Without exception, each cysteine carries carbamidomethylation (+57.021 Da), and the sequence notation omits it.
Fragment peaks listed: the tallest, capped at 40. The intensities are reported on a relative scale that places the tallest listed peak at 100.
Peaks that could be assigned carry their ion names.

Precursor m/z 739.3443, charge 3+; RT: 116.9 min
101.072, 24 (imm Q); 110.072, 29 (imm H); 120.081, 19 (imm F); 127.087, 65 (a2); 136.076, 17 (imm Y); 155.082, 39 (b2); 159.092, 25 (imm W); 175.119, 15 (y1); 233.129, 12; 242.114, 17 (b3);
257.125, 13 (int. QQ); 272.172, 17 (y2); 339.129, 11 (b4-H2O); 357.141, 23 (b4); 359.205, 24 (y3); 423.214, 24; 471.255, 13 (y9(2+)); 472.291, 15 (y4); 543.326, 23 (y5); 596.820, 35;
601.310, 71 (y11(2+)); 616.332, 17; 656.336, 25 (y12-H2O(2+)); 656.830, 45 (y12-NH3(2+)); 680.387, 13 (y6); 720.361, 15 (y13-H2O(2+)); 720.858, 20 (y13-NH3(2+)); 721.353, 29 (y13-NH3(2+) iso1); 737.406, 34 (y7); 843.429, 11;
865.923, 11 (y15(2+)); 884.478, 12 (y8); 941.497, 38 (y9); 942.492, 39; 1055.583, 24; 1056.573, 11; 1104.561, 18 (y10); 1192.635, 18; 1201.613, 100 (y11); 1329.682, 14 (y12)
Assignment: GPSDESWQQPYGFGHALSPR
Confidence: very strong, 99%
Modified residues: none
Formula: C99H138N28O31
Precursor error: +1.3 ppm
Cleavages seen: 16 of 19
Organism: Gallus gallus

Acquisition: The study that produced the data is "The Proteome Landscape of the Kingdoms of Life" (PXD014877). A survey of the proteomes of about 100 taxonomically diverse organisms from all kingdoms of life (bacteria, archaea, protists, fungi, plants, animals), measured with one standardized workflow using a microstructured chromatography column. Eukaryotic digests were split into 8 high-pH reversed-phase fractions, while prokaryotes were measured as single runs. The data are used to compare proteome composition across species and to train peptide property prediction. The proteins underwent trypsin digestion. Instrument used: Q Exactive. Fragmentation used: HCD.